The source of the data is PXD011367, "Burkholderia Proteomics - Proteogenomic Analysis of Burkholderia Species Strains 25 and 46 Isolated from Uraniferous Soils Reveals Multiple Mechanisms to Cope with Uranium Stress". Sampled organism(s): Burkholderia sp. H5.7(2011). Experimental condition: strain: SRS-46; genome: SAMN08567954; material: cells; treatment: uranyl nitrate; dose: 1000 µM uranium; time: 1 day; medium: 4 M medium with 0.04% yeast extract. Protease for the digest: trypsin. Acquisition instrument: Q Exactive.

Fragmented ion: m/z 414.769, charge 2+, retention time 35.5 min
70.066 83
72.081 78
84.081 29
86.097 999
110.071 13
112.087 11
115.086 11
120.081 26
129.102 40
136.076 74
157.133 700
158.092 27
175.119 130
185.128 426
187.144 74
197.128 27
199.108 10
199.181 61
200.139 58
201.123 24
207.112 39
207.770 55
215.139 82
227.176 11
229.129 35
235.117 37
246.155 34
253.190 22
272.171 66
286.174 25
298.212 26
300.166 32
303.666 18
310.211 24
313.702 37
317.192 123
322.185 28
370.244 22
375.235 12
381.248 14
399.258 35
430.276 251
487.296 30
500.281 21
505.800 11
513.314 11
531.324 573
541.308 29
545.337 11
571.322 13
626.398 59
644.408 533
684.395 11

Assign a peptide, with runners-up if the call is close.
1) ALLTLAAR (98%)

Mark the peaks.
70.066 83 ?
72.081 78 ?
84.081 29 ?
86.097 999 imm L/I
110.071 13 ?
112.087 11 imm R-NH3
115.086 11 ?
120.081 26 ?
129.102 40 ?
136.076 74 ?
157.133 700 a2
158.092 27 y1-NH3
175.119 130 y1
185.128 426 b2
187.144 74 int. LT-CO
197.128 27 int. LT-H2O
199.108 10 ?
199.181 61 int. LL-CO
200.139 58 ?
201.123 24 ?
207.112 39 ?
207.770 55 ?
215.139 82 int. LT
227.176 11 int. LL
229.129 35 y2-NH3
235.117 37 ?
246.155 34 y2
253.190 22 ?
272.171 66 ?
286.174 25 int. TLA
298.212 26 b3
300.166 32 y3-NH3
303.666 18 ?
310.211 24 ?
313.702 37 y6-H2O 2+
317.192 123 y3
322.185 28 ?
370.244 22 y7-H2O 2+
375.235 12 ?
381.248 14 b4-H2O
399.258 35 b4
430.276 251 y4
487.296 30 ?
500.281 21 ?
505.800 11 ?
513.314 11 y5-H2O
531.324 573 y5
541.308 29 ?
545.337 11 ?
571.322 13 ?
626.398 59 y6-H2O
644.408 533 y6
684.395 11 ?

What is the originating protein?
Aminopeptidase N (pepN, A0AAX2RSG6, Burkholderia cepacia), residues 594 to 601 (not unique: other genes encoding it, 26).